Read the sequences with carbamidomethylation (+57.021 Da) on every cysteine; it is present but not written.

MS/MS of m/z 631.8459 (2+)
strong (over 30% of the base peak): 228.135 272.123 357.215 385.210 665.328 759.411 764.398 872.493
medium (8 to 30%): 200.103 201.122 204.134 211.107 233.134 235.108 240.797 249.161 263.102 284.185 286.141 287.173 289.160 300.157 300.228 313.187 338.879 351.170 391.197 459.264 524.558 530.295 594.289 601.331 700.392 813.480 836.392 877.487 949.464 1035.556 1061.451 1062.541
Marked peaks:
y2+	204.134
y3+	351.170
y6+	594.289
y7+	665.328
y8+	764.398
y9+	877.487
b3+	272.123
b4+	385.210
y3-CH4SO+	287.173
y6-CH4SO+	530.295
y7-CH4SO+	601.331
y9-CH4SO+	813.480
a4+	357.215
int VAG	228.135
int GDI	286.141
Interpretation: VGDIIVAGSVM[+15.9949]GK selected as M+1 (prob. 90%)
Modifications: oxidation on M11; Elemental formula: C54H96N14O18S; Theoretical neutral mass: 1260.6748 Da; Order not fixed by the main ion series: V1-D3, G8-V10, G12-K13

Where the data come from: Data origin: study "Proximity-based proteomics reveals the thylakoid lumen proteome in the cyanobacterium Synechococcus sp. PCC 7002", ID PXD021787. The study's record names Synechococcus sp. and Picosynechococcus sp. PCC 7002. Recorded for this sample: strain: PCC 7002; material: cells; medium: A+ medium, 37 °C, continuous light; treatment: biotin-phenol 2.5 mM 30 min then H2O2 10 mM 1 min (APEX2 labelling); extract: streptavidin enrichment of biotinylated proteins, on-bead trypsin digest. For digestion, trypsin was used. Spectra from Q Exactive HF-X. Note that fragments of known charge are reported as if singly charged.